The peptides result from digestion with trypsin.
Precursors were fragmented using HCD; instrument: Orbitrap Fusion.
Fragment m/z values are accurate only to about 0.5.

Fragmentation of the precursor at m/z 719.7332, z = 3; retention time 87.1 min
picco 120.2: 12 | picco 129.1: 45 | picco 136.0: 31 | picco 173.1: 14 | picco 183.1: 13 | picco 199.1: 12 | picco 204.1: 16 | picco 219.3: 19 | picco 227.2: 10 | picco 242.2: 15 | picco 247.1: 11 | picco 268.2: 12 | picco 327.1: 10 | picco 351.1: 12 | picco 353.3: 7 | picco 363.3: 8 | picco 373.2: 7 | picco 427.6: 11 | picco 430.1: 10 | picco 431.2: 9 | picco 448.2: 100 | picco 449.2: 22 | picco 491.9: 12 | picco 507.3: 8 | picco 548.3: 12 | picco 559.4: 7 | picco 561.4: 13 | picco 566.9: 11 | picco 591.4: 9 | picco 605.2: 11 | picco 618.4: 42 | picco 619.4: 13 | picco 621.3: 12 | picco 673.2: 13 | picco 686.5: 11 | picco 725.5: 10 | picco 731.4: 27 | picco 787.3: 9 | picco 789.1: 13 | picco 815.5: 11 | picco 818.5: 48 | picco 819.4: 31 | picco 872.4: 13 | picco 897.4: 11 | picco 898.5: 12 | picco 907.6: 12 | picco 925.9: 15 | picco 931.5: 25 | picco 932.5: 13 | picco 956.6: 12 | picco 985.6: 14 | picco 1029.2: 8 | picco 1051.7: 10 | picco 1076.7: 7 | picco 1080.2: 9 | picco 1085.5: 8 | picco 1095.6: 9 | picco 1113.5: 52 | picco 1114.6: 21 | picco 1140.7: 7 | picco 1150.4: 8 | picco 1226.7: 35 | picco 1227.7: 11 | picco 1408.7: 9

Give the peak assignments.
120.2: immonium F, 129.1: y1-H2O, 204.1: y2, 227.2: b4++, 242.2: b2, 351.1: y3, 448.2: y4, 548.3: b10-H2O++, 561.4: y5, 618.4: y6, 619.4: y6 13C, 686.5: y13-H2O++, 731.4: y7, 818.5: y8, 819.4: y8 13C, 897.4: b8, 931.5: y9, 932.5: y9 13C, 1113.5: b10, 1114.6: b10 13C, 1226.7: b11, 1227.7: b11 13C, 1408.7: b13-H2O

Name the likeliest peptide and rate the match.
KIPNDVTESEIISLGLPFGK (99%)

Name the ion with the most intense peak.
The ion at m/z 448.2 is y4, corresponding to the last 4 residues (PFGK), charge 1+.

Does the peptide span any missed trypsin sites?
Missed cleavages: 1; C-terminal to K1.

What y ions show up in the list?
y2, y3, y4, y5, y6, y7, y8 and y9.

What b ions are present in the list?
b2, b4, b8, b10 and b11.